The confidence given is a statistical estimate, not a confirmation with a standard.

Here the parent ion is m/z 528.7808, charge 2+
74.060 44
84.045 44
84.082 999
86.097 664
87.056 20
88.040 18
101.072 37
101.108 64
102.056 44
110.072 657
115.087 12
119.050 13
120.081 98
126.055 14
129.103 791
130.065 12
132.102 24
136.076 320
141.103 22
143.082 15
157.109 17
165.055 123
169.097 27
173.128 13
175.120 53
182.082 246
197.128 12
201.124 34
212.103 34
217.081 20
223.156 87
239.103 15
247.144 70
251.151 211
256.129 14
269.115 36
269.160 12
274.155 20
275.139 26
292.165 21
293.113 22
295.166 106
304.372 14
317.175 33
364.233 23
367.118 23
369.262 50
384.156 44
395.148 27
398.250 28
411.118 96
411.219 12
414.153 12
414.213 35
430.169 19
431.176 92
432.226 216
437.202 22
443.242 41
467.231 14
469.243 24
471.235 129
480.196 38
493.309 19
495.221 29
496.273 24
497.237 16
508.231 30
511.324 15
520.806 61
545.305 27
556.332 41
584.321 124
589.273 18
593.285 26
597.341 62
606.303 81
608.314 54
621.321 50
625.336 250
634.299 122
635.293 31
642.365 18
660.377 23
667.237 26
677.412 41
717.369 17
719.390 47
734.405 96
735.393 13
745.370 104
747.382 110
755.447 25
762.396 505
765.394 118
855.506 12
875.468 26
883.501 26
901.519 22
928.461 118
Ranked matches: {"KYGYIHLY": 0.60, "KYGYLHLY": 0.40}
Measured neutral mass: 1055.547 Da
Peak identities, assuming the first: K-NH3 immonium (84.082), L/I immonium (86.097), a1 (101.108), H immonium (110.072), Y immonium (136.076), y1 (182.082), int(IH-CO) (223.156), int(IH) (251.151), b2-H2O (274.155), b2-NH3 (275.139), b2 (292.165), y2 (295.166), int(IHL) (364.233), int(YGY) (384.156), y3-H2O (414.213), y3 (432.226), int(GYIH) (471.235), b4-NH3 (495.221), int(YGYI) (497.237), y4 (545.305), a5 (597.341), b5-NH3 (608.314), b5 (625.336), a6 (734.405), b6-NH3 (745.370), b6 (762.396), y6 (765.394), y7 (928.461)

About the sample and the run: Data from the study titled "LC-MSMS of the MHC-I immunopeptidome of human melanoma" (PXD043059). organism=Homo sapiens. The peptides were measured without protease digestion. Data acquired on orbitrap.